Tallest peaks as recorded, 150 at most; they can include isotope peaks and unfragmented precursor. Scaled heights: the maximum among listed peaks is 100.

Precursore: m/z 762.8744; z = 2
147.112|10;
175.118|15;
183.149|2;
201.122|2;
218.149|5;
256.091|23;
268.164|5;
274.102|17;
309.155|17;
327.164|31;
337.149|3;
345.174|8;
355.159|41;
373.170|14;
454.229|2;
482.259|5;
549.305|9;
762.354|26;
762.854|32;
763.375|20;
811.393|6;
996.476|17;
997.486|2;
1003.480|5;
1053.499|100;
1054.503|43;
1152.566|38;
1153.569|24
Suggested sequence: EGSVVGGQFDSMLAK, firm, 99%
Elemental formula: C65H105N17O23S | Calculated monoisotopic mass: 1523.7290 Da | Precursor error: +3.4 ppm | Explained intensity: 69% | Cleavages seen: 8 of 14 | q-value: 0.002 | Order taken from the database: E1-S3, G7-Q8, F9-D10, S11-L13
Peak assignments: 147.112 -> y1, 201.122 -> y2-NH3, 218.149 -> y2, 256.091 -> b3-H2O, 274.102 -> b3, 345.174 -> a4, 355.159 -> b4-H2O, 373.170 -> b4, 454.229 -> b5-H2O, 549.305 -> y5, 811.393 -> y7, 996.476 -> y9, 997.486 -> y9 13C, 1053.499 -> y10, 1054.503 -> y10 13C, 1152.566 -> y11, 1153.569 -> y11 13C

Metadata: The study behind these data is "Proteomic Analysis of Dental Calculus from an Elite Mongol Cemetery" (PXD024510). The peptides come from proteins digested with trypsin. The peptides were measured on Q Exactive.